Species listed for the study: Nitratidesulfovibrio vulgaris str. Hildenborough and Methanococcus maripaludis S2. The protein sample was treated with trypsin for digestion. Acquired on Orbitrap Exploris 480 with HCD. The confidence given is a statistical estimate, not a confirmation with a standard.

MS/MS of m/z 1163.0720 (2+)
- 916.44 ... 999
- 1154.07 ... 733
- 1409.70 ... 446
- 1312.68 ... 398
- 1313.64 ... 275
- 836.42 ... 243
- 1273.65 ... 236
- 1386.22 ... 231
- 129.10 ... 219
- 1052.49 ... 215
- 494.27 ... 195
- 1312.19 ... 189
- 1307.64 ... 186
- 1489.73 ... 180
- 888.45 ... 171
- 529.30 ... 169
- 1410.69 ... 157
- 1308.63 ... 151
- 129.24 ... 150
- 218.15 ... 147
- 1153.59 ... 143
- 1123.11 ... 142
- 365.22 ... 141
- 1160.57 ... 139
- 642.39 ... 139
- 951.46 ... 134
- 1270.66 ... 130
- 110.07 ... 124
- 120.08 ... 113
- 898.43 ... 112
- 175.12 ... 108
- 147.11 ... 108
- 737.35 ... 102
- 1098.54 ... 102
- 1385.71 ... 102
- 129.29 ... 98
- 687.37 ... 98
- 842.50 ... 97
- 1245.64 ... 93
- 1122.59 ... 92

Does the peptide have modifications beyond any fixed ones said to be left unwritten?
Nope.

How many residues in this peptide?
A total of 20 residues.

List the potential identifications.
* ETERETGIPFITDVQDEFAK - very high, 99%

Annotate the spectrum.
120.08,F immonium
129.10,y1-H2O
147.11,y1
218.15,y2
365.22,y3
494.27,y4
737.35,y6
836.42,y7
898.43,b8-H2O
916.44,b8
951.46,y8
1052.49,y9
1098.54,y19 2+
1154.07,parent-H2O 2+
1160.57,b10
1273.65,b11
1409.70,y12
1489.73,b13

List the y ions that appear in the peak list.
y1, y2, y3, y4, y6, y7, y8, y9, y12 and y19.